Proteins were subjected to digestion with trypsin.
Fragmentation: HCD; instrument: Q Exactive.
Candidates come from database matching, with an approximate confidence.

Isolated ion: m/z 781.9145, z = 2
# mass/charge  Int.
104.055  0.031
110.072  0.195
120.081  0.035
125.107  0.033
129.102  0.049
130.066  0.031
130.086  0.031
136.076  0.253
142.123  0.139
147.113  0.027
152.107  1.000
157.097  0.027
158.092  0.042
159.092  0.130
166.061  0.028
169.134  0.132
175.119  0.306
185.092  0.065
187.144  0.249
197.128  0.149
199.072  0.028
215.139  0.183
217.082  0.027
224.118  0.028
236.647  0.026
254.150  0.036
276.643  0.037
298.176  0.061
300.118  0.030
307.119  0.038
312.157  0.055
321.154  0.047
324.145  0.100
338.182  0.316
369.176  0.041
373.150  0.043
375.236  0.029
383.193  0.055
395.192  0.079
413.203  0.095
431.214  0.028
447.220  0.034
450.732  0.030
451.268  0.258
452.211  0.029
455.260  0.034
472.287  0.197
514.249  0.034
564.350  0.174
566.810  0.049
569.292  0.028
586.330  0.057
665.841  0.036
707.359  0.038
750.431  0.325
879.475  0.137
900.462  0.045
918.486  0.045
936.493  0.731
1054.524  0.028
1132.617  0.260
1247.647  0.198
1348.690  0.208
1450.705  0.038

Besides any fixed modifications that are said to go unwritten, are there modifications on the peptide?
Yes, the peptide bears crotonylation on K5.

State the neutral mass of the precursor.
1561.814 Da, obtained as 2 × (m/z − 1.00728).

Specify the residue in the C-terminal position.
Arginine, i.e. R.

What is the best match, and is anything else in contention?
LTTDK[+68.0262]GEWLLYR
Estimated confidence: high, 99%
Also possible: none in contention

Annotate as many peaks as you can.
136.08 imm Y
158.09 y1-NH3+
159.09 imm W
175.12 y1+
187.14 a2+
197.13 b2-H2O+
199.07 internal TD-H2O
215.14 b2+
217.08 internal TD
254.15 internal K[+68.0262]G
298.18 b3-H2O+
312.16 internal DK[+68.0262]
321.15 y2-NH3+
338.18 y2+
369.18 internal DK[+68.0262]G
373.15 internal GEW
383.19 internal K[+68.0262]GE
413.20 b4-H2O+
431.21 b4+
451.27 y3+
514.25 internal TTDK[+68.0262]
564.35 y4+
566.81 y8++
665.84 y10-H2O++
750.43 y5+
879.48 y6+
918.49 y7-H2O+
936.49 y7+
1132.62 y8+
1247.65 y9+
1348.69 y10+

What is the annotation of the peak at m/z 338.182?
The peak at m/z 338.182 is the ion y2+, which here means the last 2 residues (YR), charge 1+.